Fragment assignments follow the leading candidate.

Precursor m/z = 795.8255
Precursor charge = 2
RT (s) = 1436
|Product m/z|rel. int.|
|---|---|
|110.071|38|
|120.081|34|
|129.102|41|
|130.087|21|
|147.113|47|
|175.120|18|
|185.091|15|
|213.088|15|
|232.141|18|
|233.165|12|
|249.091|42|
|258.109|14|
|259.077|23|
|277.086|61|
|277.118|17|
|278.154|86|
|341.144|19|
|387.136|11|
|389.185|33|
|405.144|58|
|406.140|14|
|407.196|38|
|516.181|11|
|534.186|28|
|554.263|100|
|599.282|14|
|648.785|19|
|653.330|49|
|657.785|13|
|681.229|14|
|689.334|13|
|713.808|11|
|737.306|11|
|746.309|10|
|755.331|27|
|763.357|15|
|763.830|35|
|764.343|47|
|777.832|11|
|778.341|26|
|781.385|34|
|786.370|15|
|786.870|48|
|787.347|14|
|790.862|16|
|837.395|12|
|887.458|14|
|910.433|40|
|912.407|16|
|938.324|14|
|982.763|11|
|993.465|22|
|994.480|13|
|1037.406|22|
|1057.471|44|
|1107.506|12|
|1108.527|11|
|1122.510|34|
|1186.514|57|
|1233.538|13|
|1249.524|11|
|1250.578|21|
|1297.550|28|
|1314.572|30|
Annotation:
* 147.113 = y1 +K
* 278.154 = y2 +M
* 407.196 = y3 +E
* 554.263 = y4 +F
* 653.330 = y5 +V
* 781.385 = y6 +Q
* 910.433 = y7 +E
* 1057.471 = y8 +M[+15.9949]
* 1186.514 = y9 +E
* 1314.572 = y10 +Q
* 657.785 = y10++
* 277.086 = b2 +M[+15.9949]E
* 405.144 = b3 +Q
* 534.186 = b4 +E
* 681.229 = b5 +M[+15.9949]
* 938.324 = b7 +EQ
* 129.102 = y1-H2O
* 130.087 = y1-NH3
* 389.185 = y3-H2O
* 1122.510 = y9-CH4SO
* 1250.578 = y10-CH4SO
* 1297.550 = y10-NH3
* 648.785 = y10-H2O++
* 213.088 = b2-CH4SO
* 259.077 = b2-H2O
* 341.144 = b3-CH4SO
* 387.136 = b3-H2O
* 516.181 = b4-H2O
* 249.091 = a2
* 763.830 = p-CH4SO++
* 258.109 = internal-EQ
* 277.118 = internal-FE
* 120.081 = Imm-F
Likeliest peptide: M[+15.9949]EQEM[+15.9949]EQVFEMK, firm
PTMs: oxidation on M1 and oxidation on M5
Calculated mass: 1589.6412 Da
Precursor error: -3.0 ppm
Matched intensity: 67%
Bond coverage: 10 of 11
Order taken from the database: M1-E2

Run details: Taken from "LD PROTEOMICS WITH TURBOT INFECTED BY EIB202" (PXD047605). The sample was obtained from Scophthalmus maximus. Experimental condition: material: liver lipid droplets; time: 48 hours post-injection; treatment: PBS injection (control). Proteins were subjected to digestion with trypsin. Instrument: Q Exactive HF (fragmentation by HCD).